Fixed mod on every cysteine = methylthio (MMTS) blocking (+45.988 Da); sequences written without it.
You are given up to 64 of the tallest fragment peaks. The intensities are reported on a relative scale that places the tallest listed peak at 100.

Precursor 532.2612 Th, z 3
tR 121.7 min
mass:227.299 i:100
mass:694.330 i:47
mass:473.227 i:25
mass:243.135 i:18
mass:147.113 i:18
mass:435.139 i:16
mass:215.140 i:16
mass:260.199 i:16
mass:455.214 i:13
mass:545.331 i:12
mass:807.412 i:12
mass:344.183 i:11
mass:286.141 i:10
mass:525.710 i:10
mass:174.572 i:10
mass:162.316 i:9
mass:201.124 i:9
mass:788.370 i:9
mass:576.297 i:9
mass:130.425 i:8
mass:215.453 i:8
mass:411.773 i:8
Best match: IETELSDICDGILK - 99%
Mods: only the fixed ones | Elemental formula: C67H115N15O25S2 | Error: -0.8 ppm | Bond coverage: 8 of 13 | Observed mass: 1593.762 Da
Assignments:
mass:227.299 i:100 ann:none
mass:694.330 i:47 ann:y6
mass:473.227 i:25 ann:b4
mass:243.135 i:18 ann:b2
mass:147.113 i:18 ann:y1
mass:435.139 i:16 ann:internal ICDG
mass:215.140 i:16 ann:a2
mass:260.199 i:16 ann:y2
mass:455.214 i:13 ann:b4-H2O
mass:545.331 i:12 ann:y5
mass:807.412 i:12 ann:y7
mass:344.183 i:11 ann:b3
mass:286.141 i:10 ann:internal DGI
mass:525.710 i:10 ann:none
mass:174.572 i:10 ann:none
mass:162.316 i:9 ann:none
mass:201.124 i:9 ann:internal LS
mass:788.370 i:9 ann:b7
mass:576.297 i:9 ann:none
mass:130.425 i:8 ann:none
mass:215.453 i:8 ann:none
mass:411.773 i:8 ann:none

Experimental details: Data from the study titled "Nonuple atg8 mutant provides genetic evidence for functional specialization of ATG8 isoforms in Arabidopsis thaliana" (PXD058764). The sample analysed here came from Arabidopsis thaliana. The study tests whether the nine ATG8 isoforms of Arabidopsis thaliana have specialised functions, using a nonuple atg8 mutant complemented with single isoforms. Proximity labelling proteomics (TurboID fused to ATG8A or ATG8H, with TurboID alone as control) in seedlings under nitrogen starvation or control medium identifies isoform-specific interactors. Sample conditions: strain: Col-0; material: seedlings, 7-day-old; extract: streptavidin pull-down of biotinylated proteins, on-bead trypsin digest. The peptides result from digestion with trypsin. Peptides were fragmented with HCD and the spectra were recorded on Orbitrap Exploris 480.